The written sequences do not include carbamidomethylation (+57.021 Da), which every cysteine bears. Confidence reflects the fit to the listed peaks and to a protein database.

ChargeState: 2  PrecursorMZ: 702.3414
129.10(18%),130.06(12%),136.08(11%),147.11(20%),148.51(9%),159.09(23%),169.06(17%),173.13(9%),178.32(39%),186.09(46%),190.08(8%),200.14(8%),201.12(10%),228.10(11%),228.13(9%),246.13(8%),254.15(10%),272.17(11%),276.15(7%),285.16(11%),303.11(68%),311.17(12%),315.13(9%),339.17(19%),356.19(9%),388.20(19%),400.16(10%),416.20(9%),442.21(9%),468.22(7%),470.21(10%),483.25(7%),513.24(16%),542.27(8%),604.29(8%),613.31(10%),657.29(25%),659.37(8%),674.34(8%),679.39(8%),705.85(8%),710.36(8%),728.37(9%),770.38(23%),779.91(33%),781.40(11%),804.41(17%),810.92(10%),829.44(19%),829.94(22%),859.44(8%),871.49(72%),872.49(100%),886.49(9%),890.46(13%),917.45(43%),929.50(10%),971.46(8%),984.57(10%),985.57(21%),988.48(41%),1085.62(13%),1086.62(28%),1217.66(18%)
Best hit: MGNLAFLGSHSVNG
How sure: firm
Elemental formula: C60H94N18O19S
Theoretical neutral mass: 1402.6663 Da
Intensity explained: 27%
Bonds covered: 8 of 13
Measured neutral mass: 1402.668 Da
Peptide ends: one end was not made by the enzyme
Stretches of unproven order: M1-N3, H10-V12, N13-G14
Identified fragments:
129.10(18%) unassigned,130.06(12%) unassigned,136.08(11%) unassigned,147.11(20%) unassigned,148.51(9%) unassigned,159.09(23%) unassigned,169.06(17%) unassigned,173.13(9%) unassigned,178.32(39%) unassigned,186.09(46%) unassigned,190.08(8%) y_2,200.14(8%) unassigned,201.12(10%) unassigned,228.10(11%) unassigned,228.13(9%) unassigned,246.13(8%) unassigned,254.15(10%) unassigned,272.17(11%) unassigned,276.15(7%) unassigned,285.16(11%) int. GNL,303.11(68%) b_3,311.17(12%) unassigned,315.13(9%) unassigned,339.17(19%) unassigned,356.19(9%) int. GNLA,388.20(19%) a_4,400.16(10%) unassigned,416.20(9%) b_4,442.21(9%) unassigned,468.22(7%) unassigned,470.21(10%) b_5-NH3,483.25(7%) unassigned,513.24(16%) y_5,542.27(8%) unassigned,604.29(8%) unassigned,613.31(10%) unassigned,657.29(25%) y_7,659.37(8%) unassigned,674.34(8%) unassigned,679.39(8%) unassigned,705.85(8%) unassigned,710.36(8%) unassigned,728.37(9%) unassigned,770.38(23%) y_8,779.91(33%) unassigned,781.40(11%) unassigned,804.41(17%) b_8,810.92(10%) unassigned,829.44(19%) unassigned,829.94(22%) unassigned,859.44(8%) unassigned,871.49(72%) unassigned,872.49(100%) unassigned,886.49(9%) unassigned,890.46(13%) unassigned,917.45(43%) y_9,929.50(10%) unassigned,971.46(8%) y_10-NH3,984.57(10%) unassigned,985.57(21%) unassigned,988.48(41%) y_10,1085.62(13%) unassigned,1086.62(28%) unassigned,1217.66(18%) unassigned

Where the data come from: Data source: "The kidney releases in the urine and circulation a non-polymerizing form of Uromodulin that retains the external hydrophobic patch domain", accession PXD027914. Sample details: organism: Homo sapiens; method: Orbitrap Fusion Lumos, trypsin digest, EThcD. The digest was prepared with trypsin. Note that fragmentation was by HCD.